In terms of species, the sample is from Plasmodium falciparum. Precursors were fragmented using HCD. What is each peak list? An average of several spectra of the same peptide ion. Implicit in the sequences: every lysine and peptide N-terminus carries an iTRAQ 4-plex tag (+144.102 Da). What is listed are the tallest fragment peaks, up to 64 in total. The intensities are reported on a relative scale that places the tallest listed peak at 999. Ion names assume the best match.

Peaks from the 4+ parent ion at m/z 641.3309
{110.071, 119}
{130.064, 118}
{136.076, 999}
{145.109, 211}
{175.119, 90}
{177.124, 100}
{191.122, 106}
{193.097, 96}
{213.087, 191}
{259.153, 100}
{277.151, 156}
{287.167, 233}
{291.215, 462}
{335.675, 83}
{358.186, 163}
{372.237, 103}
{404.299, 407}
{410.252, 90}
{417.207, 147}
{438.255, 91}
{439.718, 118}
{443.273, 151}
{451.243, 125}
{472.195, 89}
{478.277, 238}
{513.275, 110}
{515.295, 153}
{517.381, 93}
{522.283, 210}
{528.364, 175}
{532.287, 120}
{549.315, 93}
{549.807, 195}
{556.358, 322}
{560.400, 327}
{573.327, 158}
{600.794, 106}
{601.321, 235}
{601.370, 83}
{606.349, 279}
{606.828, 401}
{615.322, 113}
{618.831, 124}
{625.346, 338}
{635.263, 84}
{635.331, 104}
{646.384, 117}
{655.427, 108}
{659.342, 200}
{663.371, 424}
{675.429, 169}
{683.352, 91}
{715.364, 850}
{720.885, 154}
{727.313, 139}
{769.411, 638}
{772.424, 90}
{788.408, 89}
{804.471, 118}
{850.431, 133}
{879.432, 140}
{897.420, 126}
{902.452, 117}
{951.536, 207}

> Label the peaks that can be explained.
y1 +R at 175.119 | y3 +IK at 560.400 | y4 +D at 675.429 | y5 +E at 804.471 | y6 +F at 951.536 | y7²⁺ +F at 549.807 | y8²⁺ +N at 606.828 | y9²⁺ +I at 663.371 | y10²⁺ +D at 720.885 | y11²⁺ +P at 769.411 | y11³⁺ at 513.275 | b2²⁺ +VH at 191.122 | b3 +G at 438.255 | b4 +Y at 601.321 | b5 +N at 715.364 | b5²⁺ at 358.186 | b6²⁺ +Y at 439.718 | a4 at 573.327 | internal PD at 213.087 | internal HGYN at 472.195 | immonium H at 110.071 | immonium Y at 136.076 | cleaved tag at 145.109

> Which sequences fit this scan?
VHGYNYFPDINFFEDIKR - very strong, 99%